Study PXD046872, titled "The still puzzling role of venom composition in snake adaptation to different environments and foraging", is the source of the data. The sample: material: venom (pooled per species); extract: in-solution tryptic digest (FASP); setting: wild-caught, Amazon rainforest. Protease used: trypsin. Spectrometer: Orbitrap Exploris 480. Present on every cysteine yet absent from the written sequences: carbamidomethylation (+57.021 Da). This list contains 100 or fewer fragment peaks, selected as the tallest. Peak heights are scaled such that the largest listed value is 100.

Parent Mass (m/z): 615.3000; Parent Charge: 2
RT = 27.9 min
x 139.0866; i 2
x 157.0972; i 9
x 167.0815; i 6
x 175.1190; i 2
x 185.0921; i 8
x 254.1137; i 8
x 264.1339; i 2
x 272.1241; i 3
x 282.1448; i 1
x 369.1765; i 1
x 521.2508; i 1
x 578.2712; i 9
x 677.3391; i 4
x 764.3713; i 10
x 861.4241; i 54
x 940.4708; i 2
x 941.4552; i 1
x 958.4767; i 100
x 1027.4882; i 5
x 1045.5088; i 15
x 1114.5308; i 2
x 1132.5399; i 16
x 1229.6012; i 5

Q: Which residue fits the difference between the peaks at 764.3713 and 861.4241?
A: Here the gap is 97.0528, a match for proline (P) with its residue mass of 97.0528.

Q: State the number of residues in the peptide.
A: Residue count: 12.

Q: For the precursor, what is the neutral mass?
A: 1228.585 Da, the result of (m/z minus 1.00728) times 2.

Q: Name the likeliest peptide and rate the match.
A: PSSPPSVGSVCR, probability 99%

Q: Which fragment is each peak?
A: 157.0972 -> a2, 167.0815 -> b2-H2O, 175.1190 -> y1, 185.0921 -> b2, 254.1137 -> b3-H2O, 264.1339 -> int. SPP-H2O, 272.1241 -> b3, 282.1448 -> int. SPP, 369.1765 -> b4, 521.2508 -> y4, 578.2712 -> y5, 677.3391 -> y6, 764.3713 -> y7, 861.4241 -> y8, 940.4708 -> y9-H2O, 941.4552 -> y9-NH3, 958.4767 -> y9, 1045.5088 -> y10, 1114.5308 -> y11-H2O, 1132.5399 -> y11, 1229.6012 -> parent

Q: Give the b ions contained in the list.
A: b2, b3 and b4.

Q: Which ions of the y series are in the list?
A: y1, y4, y5, y6, y7, y8, y9, y10 and y11.

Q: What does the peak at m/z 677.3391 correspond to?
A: m/z 677.3391 is identified as y6, representing the last 6 residues (VGSVCR), charge 1+.